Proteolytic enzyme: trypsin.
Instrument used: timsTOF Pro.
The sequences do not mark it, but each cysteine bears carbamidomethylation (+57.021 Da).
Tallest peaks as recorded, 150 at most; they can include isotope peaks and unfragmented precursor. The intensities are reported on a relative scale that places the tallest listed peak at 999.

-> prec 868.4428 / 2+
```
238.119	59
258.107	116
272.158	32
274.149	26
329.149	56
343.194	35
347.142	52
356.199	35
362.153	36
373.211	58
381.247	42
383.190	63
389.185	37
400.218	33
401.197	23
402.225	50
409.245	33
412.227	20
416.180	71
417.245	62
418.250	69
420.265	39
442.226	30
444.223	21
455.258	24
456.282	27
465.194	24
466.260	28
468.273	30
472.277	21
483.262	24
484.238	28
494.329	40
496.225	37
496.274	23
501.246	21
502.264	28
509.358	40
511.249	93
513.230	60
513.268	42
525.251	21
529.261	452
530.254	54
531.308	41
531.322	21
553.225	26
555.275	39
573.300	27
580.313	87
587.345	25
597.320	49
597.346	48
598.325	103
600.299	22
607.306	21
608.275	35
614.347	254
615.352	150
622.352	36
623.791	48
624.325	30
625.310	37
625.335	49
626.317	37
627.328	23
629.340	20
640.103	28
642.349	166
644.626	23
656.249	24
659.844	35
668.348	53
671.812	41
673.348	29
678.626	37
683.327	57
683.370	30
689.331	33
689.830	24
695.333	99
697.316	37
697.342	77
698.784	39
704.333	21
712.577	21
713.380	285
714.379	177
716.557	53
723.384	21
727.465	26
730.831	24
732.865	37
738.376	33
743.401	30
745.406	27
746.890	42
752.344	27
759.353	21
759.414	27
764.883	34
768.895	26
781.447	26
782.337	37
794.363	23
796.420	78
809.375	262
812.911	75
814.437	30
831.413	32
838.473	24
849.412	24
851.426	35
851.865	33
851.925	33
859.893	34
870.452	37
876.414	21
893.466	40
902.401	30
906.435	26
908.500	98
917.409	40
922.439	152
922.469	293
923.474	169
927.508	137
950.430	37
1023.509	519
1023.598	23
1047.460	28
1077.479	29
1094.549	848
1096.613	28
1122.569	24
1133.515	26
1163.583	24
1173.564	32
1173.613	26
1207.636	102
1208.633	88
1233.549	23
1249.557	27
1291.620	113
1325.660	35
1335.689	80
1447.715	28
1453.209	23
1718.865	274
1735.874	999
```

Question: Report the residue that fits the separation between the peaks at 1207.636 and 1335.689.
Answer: With a residue mass of 128.059, glutamine (Q) matches the gap of 128.053.

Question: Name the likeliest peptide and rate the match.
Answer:
1. LSAEQIATLNDYLER (prob. 99%)

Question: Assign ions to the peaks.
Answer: y3 (417.245), y4 (580.313), y5 (695.333), y6 (809.375), y7 (922.469), y8 (1023.509), y9 (1094.549), y10 (1207.636), y11 (1335.689), y11(2+) (668.348), y12(2+) (732.865), b3 (272.158), b4 (401.197), b5 (529.261), b6 (642.349), b7 (713.380), b8 (814.437), b9 (927.508), y3-NH3 (400.218), y11-NH3(2+) (659.844), y12-NH3 (1447.715), b4-H2O (383.190), b5-H2O (511.249), b6-H2O (624.325), b6-NH3 (625.310), b8-H2O (796.420), a6 (614.347), precursor (1735.874), int(EQ) (258.107), int(SAEQ) (416.180), int(AEQI) (442.226), a6 iso1 (615.352), b7 iso1 (714.379), y7 iso1 (923.474), y10 iso1 (1208.633)

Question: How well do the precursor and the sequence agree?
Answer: Error in ppm: -4.5 (calculated m/z 868.4467).

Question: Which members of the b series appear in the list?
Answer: b3, b4, b5, b6, b7, b8 and b9.

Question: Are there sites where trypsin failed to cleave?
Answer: No missed sites.